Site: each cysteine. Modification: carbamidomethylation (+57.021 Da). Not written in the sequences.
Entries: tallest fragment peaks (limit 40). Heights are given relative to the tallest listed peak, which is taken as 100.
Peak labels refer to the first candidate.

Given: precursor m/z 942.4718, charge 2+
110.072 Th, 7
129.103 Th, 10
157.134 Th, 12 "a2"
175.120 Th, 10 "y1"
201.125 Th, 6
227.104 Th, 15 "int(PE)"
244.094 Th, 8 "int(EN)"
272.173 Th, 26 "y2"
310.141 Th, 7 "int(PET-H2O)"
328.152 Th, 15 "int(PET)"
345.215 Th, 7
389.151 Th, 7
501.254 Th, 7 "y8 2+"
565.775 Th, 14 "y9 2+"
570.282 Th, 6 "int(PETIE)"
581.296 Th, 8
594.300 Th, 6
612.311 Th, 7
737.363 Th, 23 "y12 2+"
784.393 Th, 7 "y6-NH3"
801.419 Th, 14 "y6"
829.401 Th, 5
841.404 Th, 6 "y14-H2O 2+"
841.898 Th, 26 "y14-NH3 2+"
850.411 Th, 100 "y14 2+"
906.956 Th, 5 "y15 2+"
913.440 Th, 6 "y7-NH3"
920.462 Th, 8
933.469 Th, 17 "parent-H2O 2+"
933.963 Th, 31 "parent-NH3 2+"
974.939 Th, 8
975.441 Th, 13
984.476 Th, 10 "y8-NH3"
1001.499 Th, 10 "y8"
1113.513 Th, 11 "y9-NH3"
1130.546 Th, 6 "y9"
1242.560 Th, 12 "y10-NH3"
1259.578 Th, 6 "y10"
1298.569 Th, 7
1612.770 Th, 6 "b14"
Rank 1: ALPETIEEAENMQRPR
Confidence: very high
Mass error: +4.4 ppm
From protein: Solute carrier family 22 member 2 (SLC22A2, O15244)
Protein positions: 521-536
Observed mass: 1882.929 Da
Order not fixed by the main ion series: P3-E4, T5-I6, A9-E10, N11-R14

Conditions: Taxonomy: Homo sapiens. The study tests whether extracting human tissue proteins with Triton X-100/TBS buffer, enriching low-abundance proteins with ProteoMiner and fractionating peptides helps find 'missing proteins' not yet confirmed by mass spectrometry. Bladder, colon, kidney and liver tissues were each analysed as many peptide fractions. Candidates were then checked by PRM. The sample: material: kidney tissue; method: LC-MS/MS, Q Exactive HF. Proteins were subjected to digestion with trypsin. Fragmentation = HCD.